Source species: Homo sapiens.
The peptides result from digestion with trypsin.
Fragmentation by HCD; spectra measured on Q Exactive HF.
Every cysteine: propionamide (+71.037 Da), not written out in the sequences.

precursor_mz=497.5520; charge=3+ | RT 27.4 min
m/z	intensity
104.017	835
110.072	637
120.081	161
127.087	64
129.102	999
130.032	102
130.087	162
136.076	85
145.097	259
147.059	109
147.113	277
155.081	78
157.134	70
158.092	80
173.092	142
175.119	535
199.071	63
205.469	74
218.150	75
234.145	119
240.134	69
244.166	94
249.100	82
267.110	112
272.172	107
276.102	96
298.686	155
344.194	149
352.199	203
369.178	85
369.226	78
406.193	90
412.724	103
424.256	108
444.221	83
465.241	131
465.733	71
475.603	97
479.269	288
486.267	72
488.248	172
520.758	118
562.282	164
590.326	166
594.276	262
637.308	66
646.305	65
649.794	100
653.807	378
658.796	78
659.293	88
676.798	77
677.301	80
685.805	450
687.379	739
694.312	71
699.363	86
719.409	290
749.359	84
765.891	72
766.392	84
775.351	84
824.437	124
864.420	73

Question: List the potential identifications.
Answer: CEM(+15.99)SEHPSQTVR (confidence 99%)

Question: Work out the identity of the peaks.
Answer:
imm H 110.072
a1 147.059
y1-NH3 158.092
y1 175.119
a2 276.102
y6^2 344.194
y7^2 412.724
y4-NH3 486.267
y9^2 520.758
y10-CH4SO^2 562.282
y5 590.326
y10^2 594.276
y11-H2O^2 649.794
y11^2 658.796
y11^2+i 659.293
y6 687.379
y7 824.437

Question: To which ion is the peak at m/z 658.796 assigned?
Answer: You are looking at y11^2 at m/z 658.796, which corresponds to the last 11 residues (EMSEHPSQTVR), charge 2+.